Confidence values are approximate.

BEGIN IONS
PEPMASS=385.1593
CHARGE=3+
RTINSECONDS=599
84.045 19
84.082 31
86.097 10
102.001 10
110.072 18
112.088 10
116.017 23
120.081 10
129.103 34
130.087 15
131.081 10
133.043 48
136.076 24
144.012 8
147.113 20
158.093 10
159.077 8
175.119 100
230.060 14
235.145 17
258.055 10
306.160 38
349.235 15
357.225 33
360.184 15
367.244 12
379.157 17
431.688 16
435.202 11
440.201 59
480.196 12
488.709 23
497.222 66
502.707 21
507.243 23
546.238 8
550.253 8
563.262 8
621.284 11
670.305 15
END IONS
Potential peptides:
* C[+57.0215]NC[+57.0215]RQEMR, firm, 99%
Mods: carbamidomethylation on C1 and carbamidomethylation on C3 | Chemical formula: C41H72N18O15S3 | Calculated mass: 1152.4587 Da | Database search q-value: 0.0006 | Protein: DnaJ homolog subfamily B member 11 (Dnajb11, Q99KV1) | Neutral mass: 1152.456 Da | Stretches of unproven order: none
Peaks accounted for: {"y1": 175.119, "y7^2+": 497.222, "y6^2+": 440.201, "a1": 133.043, "y2": 306.160, "y7-NH3^2+": 488.709, "immonium E-H2O": 84.045, "parent-H2O^3+": 379.157, "y6-NH3^2+": 431.688, "y5^2+": 360.184, "y3": 435.202, "b2-NH3": 258.055, "immonium R-NH3": 112.088, "y1-NH3": 158.093, "y4": 563.262, "y4-NH3": 546.238}

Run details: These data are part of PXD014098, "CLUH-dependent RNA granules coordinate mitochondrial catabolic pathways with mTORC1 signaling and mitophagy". The sample material stems from Mus musculus. Experimental condition: material: primary hepatocytes; genotype: liver-specific Cluh knockout. Proteolysis was carried out with trypsin. The fragmentation method was HCD, and the measurements were made on Q Exactive.